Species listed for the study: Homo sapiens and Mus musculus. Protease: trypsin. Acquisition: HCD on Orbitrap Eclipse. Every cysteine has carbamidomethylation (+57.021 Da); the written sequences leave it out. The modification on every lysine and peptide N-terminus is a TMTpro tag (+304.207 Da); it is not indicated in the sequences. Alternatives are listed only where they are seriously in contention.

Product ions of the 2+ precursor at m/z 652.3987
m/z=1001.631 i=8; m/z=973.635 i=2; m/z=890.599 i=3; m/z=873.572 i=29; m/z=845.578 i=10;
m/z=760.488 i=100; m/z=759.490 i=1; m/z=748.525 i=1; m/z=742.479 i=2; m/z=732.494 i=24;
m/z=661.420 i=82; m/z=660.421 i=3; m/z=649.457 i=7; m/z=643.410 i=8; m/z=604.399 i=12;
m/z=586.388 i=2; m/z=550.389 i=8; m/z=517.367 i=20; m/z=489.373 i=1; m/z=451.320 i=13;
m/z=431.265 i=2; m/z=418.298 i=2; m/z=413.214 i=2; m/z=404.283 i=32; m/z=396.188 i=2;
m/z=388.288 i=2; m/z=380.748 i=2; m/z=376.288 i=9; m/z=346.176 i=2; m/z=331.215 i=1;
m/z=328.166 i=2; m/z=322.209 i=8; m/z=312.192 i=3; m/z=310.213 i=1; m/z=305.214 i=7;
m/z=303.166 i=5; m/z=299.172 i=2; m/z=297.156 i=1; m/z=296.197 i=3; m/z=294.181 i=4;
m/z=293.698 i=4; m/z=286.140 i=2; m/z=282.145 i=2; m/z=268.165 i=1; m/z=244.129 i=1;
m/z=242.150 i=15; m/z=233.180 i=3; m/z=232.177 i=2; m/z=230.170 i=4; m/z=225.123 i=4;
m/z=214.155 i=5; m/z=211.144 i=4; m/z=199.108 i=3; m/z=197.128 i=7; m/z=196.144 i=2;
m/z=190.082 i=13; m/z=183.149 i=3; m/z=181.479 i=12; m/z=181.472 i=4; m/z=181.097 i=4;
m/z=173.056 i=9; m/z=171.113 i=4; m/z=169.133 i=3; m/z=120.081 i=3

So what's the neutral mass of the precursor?
From (m/z − 1.00728) × 2 we get 1302.783 Da.

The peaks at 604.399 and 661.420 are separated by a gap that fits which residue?
The match is glycine (G): gap 57.021, residue mass 57.021.

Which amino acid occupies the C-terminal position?
N (asparagine).

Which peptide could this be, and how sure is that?
VISGVLQLGN (very high, 99%)

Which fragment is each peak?
760.488 [b5], 661.420 [b4], 404.283 [b1], 873.572 [b6], 732.494 [a5], 517.367 [b2], 242.150 [internal LQ], 190.082 [y2], 604.399 [b3], 845.578 [a6], 173.056 [y2-NH3], 376.288 [a1], 1001.631 [b7], 643.410 [b4-H2O], 305.214 [tag ion], 214.155 [internal LQ-CO], 303.166 [y3], 171.113 [internal LG], 586.388 [b3-H2O], 299.172 [internal QLG], 413.214 [y4-H2O], 286.140 [y3-NH3], 742.479 [b5-H2O], 973.635 [a7], 244.129 [internal SGV], 489.373 [a2]

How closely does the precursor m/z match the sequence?
Computed m/z 652.3989, giving -0.3 ppm error.

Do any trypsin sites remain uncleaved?
No site was missed.